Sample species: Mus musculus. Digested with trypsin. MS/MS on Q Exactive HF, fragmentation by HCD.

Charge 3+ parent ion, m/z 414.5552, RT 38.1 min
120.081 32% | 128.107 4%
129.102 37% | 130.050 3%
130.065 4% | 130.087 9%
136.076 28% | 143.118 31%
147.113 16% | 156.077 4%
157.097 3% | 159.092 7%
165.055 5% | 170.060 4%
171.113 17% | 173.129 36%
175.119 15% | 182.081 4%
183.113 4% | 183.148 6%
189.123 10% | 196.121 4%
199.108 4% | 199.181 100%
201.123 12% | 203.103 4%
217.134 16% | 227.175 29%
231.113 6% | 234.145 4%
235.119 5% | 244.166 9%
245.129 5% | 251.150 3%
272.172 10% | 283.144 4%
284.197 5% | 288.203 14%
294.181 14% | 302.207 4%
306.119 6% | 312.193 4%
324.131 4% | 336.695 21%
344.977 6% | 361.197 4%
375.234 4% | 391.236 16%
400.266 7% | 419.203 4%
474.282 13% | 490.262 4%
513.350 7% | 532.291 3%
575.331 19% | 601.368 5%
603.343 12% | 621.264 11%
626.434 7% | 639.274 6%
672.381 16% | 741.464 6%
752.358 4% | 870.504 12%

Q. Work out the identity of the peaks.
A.
mz,ion
147.113,y1 +K
294.181,y2 +F
391.236,y3 +P
196.121,y3^2+
324.131,b3 +EGH
639.274,b6 +LSD
752.358,b7 +I
129.102,y1-H2O
130.087,y1-NH3
306.119,b3-H2O
419.203,b4-H2O
621.264,b6-H2O
120.081,imm F

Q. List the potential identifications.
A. EGHLSDIVPFK, secure, 99%

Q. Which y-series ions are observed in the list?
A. y1, y2 and y3.